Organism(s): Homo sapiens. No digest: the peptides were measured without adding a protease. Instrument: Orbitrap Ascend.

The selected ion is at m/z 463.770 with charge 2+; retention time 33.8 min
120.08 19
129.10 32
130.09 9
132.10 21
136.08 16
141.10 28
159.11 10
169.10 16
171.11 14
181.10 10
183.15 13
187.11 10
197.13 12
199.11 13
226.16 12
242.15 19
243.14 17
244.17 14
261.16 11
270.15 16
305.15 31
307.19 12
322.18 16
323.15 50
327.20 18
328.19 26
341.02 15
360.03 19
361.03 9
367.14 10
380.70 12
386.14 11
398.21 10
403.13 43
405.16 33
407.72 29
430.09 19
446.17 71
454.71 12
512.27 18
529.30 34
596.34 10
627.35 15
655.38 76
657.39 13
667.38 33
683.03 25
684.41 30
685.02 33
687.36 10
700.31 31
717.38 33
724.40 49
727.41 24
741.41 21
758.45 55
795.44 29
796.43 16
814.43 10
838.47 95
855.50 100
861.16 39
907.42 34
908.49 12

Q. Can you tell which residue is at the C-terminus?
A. Leucine or isoleucine (L/I)

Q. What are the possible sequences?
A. APTKPTAQL
Reliability: firm, 99%

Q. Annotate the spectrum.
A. 855.50 -> y8 | 838.47 -> y8-NH3 | 758.45 -> y7 | 529.30 -> y5 | 667.38 -> b7 | 795.44 -> b8 | 141.10 -> a2 | 132.10 -> y1 | 741.41 -> y7-NH3 | 242.15 -> a3 | 512.27 -> y5-NH3 | 327.20 -> int. PTK | 243.14 -> y2-NH3 | 169.10 -> b2 | 270.15 -> b3 | 657.39 -> y6 | 596.34 -> b6 | 398.21 -> int. PTAQ